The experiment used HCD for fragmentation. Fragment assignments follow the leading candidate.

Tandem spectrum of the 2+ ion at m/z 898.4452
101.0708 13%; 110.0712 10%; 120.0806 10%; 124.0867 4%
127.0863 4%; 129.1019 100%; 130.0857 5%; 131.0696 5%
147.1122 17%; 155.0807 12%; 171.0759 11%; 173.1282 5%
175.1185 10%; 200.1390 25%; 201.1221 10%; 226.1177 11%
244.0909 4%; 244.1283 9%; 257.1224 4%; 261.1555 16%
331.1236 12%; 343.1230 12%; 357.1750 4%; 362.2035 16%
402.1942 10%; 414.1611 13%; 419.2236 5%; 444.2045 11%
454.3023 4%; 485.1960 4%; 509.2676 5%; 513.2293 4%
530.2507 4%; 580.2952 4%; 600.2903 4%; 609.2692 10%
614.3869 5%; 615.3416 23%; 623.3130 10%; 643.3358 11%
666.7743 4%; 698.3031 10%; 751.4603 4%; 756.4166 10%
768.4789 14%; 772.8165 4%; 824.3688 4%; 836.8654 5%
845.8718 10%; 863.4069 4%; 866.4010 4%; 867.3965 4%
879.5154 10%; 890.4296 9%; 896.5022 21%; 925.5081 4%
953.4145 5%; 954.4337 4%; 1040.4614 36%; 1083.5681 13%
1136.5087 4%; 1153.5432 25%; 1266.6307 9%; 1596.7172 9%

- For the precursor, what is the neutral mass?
  The calculation (m/z − 1.00728) × 2 returns 1794.876 Da.

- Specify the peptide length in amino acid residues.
  Residues: 16.

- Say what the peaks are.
  101.07 (imm. Q), 120.08 (imm. F), 129.10 (y1-H2O), 130.09 (y1-NH3), 147.11 (y1), 200.14 (b2), 244.13 (y2-NH3), 261.16 (y2), 331.12 (int SDQ), 357.18 (int DQL), 362.20 (y3), 402.19 (b4), 444.20 (int SDQL), 509.27 (y4), 513.23 (b5-NH3), 530.25 (b5), 615.34 (a6), 623.31 (y5), 643.34 (b6), 756.42 (b7), 866.40 (y7), 867.40 (y7+i), 953.41 (y8), 1040.46 (y9), 1136.51 (y10-NH3), 1153.54 (y10), 1266.63 (y11)

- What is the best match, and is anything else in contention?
  AKSDQLLSSNENFTNK
Est. probability: 99%